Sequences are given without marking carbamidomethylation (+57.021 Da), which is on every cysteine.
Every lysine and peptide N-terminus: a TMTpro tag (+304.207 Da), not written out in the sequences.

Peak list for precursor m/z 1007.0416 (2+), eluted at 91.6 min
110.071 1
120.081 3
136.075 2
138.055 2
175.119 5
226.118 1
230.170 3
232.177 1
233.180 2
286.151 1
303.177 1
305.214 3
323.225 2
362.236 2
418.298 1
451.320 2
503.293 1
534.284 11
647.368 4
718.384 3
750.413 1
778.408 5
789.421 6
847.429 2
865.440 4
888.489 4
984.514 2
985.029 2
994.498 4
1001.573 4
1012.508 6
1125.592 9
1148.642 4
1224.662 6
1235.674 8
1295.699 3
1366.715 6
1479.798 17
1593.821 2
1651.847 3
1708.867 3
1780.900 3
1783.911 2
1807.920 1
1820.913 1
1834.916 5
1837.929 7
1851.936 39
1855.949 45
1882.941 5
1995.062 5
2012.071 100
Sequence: GGDLMSFLVASQTVQR (prob. 99%)
Error: +0.0 ppm
Share of listed intensity explained: 35%
Backbone bonds with an ion: 12 of 15
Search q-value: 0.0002
Protein: Mitochondrial potassium channel ATP-binding subunit (Abcb8, Q5RKI8)
Location: 390-405
Order taken from the database: G2-D3, S11-Q12, T13-V14
Labelled peaks:
175.119: y1+
303.177: y2+
503.293: y4+
718.384: y6+
789.421: y7+
888.489: y8+
1001.573: y9+
1148.642: y10+
1235.674: y11+
1366.715: y12+
1479.798: y13+
1651.847: y15+
362.236: b1+
534.284: b3+
647.368: b4+
778.408: b5+
865.440: b6+
1012.508: b7+
1125.592: b8+
1224.662: b9+
1295.699: b10+
286.151: y2-NH3+
847.429: b6-H2O+
994.498: b7-H2O+
1593.821: b13-H2O+
750.413: a5+
984.514: a7+
120.081: F immonium
305.214: whole tag

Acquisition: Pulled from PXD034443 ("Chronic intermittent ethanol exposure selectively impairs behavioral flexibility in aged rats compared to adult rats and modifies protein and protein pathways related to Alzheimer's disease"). Derived from Rattus norvegicus. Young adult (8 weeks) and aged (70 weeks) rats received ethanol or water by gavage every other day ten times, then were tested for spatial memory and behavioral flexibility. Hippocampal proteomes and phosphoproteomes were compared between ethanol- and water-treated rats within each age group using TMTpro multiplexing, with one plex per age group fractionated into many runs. The sample: material: hippocampus; time: aged (70 weeks old at start); tmt mix: ethanol gavage and water gavage rats; fraction: 16. For digestion, trypsin was used. Instrument | Q Exactive HF.